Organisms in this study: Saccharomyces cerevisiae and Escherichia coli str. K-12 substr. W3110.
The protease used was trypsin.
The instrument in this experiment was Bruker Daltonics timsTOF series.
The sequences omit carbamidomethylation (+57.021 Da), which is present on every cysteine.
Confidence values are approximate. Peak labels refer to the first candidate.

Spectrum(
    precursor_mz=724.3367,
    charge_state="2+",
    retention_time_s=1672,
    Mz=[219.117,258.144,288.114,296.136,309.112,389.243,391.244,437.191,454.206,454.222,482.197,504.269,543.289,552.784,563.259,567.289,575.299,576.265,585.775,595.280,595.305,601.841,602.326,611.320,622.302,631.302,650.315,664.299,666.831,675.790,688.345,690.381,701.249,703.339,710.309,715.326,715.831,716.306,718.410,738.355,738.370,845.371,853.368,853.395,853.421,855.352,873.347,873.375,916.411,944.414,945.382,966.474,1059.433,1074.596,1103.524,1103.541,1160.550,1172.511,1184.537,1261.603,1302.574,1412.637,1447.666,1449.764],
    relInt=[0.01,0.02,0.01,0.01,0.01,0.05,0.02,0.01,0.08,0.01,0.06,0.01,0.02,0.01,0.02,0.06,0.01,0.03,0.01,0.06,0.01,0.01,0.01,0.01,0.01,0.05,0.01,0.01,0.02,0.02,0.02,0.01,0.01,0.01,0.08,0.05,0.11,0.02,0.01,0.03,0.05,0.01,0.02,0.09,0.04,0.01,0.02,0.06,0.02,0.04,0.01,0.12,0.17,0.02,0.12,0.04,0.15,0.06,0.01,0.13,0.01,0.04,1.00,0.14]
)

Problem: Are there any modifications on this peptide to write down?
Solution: Modifications to report: none.

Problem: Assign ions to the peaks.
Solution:
258.144	y2-18
288.114	b3
296.136	TGH internal
389.243	y3
437.191	b8^2
454.206	a5
482.197	b5
504.269	y4
567.289	a6
575.299	y5
595.280	b6
622.302	y11-18^2
631.302	y11^2
666.831	y12^2
710.309	b7
715.326	p-18^2
715.831	p-17^2
738.370	y6
845.371	a8
853.395	y7
855.352	b8-18
873.375	b8
916.411	a9
944.414	b9
966.474	y8
1059.433	b10
1103.541	y9
1160.550	y10
1172.511	b11
1261.603	y11
1447.666	p

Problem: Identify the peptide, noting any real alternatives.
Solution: DATGHIDYADLEK, confident, 99%

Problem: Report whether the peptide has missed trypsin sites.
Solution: There are none.

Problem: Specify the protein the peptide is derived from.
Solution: Serine hydroxymethyltransferase (glyA, Q8XA55, Escherichia coli), residues 148 to 160.

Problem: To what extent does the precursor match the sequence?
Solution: Referenced to the computed m/z of 724.3386, the error is -2.7 ppm.